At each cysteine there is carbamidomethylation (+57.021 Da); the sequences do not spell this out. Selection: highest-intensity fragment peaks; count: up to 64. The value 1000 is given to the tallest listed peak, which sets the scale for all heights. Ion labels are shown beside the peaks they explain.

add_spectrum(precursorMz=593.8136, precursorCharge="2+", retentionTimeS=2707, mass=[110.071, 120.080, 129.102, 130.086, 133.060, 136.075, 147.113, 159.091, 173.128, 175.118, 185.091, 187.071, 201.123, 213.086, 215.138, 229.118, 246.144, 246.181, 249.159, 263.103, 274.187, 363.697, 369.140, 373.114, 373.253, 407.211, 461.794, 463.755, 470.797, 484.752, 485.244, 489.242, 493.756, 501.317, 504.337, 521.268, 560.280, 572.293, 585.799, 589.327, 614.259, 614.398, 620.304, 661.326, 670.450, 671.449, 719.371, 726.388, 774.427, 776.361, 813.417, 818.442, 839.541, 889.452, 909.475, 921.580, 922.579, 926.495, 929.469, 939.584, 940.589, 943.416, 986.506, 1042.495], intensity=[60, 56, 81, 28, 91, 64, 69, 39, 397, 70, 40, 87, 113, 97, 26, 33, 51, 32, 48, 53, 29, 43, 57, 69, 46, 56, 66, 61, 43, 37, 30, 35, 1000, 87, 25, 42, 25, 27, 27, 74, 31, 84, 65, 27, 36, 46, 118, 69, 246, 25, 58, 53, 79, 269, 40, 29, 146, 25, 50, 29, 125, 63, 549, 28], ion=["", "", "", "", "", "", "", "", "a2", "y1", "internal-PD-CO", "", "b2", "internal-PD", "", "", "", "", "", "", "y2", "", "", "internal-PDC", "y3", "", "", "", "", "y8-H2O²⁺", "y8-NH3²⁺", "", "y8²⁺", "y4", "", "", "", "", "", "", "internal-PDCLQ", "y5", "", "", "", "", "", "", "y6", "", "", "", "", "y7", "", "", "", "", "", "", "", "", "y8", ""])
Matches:
- SLPDCLQVVR [99%]
Modifications: only the fixed ones
Molecular formula: C50H87N15O16S
Calculated monoisotopic mass: 1185.6176 Da
Error: -4.2 ppm
Bonds covered: 8 of 9
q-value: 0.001
Protein: Ubiquitin-associated protein 1 (UBAP1, Q9NZ09)
Position in protein: 41-50
Taxon: Homo sapiens
Observed mass: 1185.613 Da
Specificity: one end was not made by the enzyme
Order taken from the database: S1-L2

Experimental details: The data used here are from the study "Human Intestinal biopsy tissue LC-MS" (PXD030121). Organism(s): Homo sapiens. Sample conditions: material: colon biopsy tissue; clinical group: severe ulcerative colitis; treatment: none (no infliximab history). The digest was prepared with trypsin. MS2 spectra: HCD, acquired on Orbitrap Exploris 480.